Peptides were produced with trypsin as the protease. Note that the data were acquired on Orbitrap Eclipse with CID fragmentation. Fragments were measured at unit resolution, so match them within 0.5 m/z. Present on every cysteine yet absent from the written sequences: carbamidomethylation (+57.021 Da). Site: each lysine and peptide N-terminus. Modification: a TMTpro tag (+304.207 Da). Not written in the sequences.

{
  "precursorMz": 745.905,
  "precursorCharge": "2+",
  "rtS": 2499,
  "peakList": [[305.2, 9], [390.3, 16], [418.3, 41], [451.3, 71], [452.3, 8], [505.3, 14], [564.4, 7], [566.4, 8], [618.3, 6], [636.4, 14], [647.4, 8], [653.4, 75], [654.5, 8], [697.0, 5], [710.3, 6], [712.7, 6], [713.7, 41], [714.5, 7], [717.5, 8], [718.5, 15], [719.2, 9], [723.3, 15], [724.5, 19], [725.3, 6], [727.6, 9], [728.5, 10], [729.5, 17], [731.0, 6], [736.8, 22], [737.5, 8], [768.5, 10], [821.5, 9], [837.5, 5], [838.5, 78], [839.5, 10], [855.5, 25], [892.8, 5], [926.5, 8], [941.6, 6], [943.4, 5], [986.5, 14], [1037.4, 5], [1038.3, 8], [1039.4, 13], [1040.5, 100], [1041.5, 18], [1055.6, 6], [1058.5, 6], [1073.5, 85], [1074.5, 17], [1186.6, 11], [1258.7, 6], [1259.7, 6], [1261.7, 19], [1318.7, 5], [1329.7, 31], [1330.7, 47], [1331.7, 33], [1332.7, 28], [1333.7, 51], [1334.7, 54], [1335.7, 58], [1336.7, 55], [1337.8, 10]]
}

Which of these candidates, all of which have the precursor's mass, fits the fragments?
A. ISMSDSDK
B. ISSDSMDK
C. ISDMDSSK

Answer: A

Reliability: very strong
Labelled peaks: a1+ (390.3), b1+ (418.3), y1+ (451.3), y1+ 13C (452.3), b2+ (505.3), y2+ (566.4), b3-H2O+ (618.3), b3+ (636.4), y3+ (653.4), y3+ 13C (654.5), b4+ (723.3), p-H2O++ (736.8), y4+ (768.5), y5-H2O+ (837.5), b5+ (838.5), b5+ 13C (839.5), y5+ (855.5), y6+ (986.5), b7+ (1040.5), b7+ 13C (1041.5), y7-H2O+ (1055.6), y7+ (1073.5), y7+ 13C (1074.5)